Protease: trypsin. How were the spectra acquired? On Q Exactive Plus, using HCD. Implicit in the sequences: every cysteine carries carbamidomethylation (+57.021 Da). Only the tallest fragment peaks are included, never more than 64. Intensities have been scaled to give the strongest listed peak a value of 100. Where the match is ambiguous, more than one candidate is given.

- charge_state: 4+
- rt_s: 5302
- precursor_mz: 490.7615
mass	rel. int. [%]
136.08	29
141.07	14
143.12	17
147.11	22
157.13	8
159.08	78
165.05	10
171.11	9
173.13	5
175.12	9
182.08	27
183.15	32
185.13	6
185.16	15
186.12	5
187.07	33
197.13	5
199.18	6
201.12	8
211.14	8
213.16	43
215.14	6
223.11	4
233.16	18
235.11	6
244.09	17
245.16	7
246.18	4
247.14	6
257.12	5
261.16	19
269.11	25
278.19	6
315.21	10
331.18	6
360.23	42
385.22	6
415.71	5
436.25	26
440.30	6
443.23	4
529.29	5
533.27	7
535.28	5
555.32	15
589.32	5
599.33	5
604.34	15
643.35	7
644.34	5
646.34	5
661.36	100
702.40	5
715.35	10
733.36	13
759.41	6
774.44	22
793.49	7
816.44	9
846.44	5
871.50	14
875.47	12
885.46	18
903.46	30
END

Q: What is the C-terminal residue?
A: Residue: lysine (K).

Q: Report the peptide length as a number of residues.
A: 19 residues.

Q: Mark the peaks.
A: 147.11 (y1); 159.08 (a2); 187.07 (b2); 244.09 (b3); 245.16 (y4++); 246.18 (y2); 331.18 (y6++); 385.22 (internal LRD); 436.25 (y8++); 440.30 (internal GILR); 535.28 (y15+++); 604.34 (y5); 643.35 (y6-H2O); 661.36 (y6); 774.44 (y7); 871.50 (y8)

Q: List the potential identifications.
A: N(deam)AGILRDFGGSPIGN(deam)SRVK
Chance of being right: 98%
Could also be: -

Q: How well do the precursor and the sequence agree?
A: The calculated m/z comes out at 490.7616, for an error of -0.3 ppm.